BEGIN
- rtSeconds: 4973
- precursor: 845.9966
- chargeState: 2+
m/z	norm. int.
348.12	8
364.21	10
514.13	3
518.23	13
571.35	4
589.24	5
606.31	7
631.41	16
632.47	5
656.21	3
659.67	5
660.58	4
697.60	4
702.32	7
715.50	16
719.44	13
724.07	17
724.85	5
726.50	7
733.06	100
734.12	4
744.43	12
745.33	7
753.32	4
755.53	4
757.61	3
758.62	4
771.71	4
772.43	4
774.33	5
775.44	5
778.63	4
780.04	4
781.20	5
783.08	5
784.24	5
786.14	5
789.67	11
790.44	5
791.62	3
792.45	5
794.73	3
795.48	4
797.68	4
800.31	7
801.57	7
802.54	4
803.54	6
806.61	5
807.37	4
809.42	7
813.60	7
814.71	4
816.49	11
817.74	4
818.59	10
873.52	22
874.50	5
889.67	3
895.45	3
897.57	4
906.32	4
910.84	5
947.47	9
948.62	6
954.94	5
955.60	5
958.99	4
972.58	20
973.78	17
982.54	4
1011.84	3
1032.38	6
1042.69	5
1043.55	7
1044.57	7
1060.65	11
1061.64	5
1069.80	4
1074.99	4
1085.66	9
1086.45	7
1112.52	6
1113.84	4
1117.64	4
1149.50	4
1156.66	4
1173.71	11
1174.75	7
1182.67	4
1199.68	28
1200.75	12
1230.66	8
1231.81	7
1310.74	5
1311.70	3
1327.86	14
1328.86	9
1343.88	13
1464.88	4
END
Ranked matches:
  ILHQNLVEILGINSK (0.99)
PTMs: none
Chemical formula: C76H131N21O22
Calculated monoisotopic mass: 1689.9778 Da
Precursor mass error: +0.5 ppm
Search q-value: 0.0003
Source protein: Signal recognition particle protein (ffh, Q601Z1)
Stretches of unproven order: N13-K15
Fragment ions: 733.06 (y13++); 1199.68 (y11); 873.52 (y8); 972.58 (y9); 724.07 (y13-H2O++); 631.41 (y6); 1327.86 (y12); 518.23 (y5); 719.44 (b6); 1343.88 (b12); 1200.75 (y11 M+1); 744.43 (y7); 1060.65 (b9); 1173.71 (b10); 789.67 (y14++); 818.59 (b7); 364.21 (b3); 1328.86 (y12 M+1); 1085.66 (y10); 947.47 (b8); 1230.66 (b11); 348.12 (y3); 702.32 (b6-NH3); 745.33 (y7 M+1); 726.50 (y7-H2O); 1174.75 (b10 M+1); 1043.55 (b9-NH3); 606.31 (b5); 1231.81 (b11 M+1); 948.62 (b8 M+1); 632.47 (y6 M+1); 1310.74 (y12-NH3); 589.24 (b5-NH3); 1061.64 (b9 M+1); 1042.69 (b9-H2O); 955.60 (y9-NH3); 874.50 (y8 M+1); 1182.67 (y11-NH3); 1464.88 (y13); 1156.66 (b10-NH3); 1311.70 (y12-NH3 M+1)

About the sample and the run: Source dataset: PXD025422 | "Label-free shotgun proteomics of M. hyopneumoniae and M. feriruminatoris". Organisms in this study: Mesomycoplasma hyopneumoniae 232 and Mycoplasma feriruminatoris. Experimental condition: strain: 232; material: cells; medium: Hayflick medium without glucose with 0.5% sodium pyruvate; time: 48 h growth. Proteolytic enzyme: trypsin. The instrument in this experiment was LTQ Orbitrap Velos; ions were fragmented by CID. Fragments were measured at unit resolution, so match them within 0.5 m/z.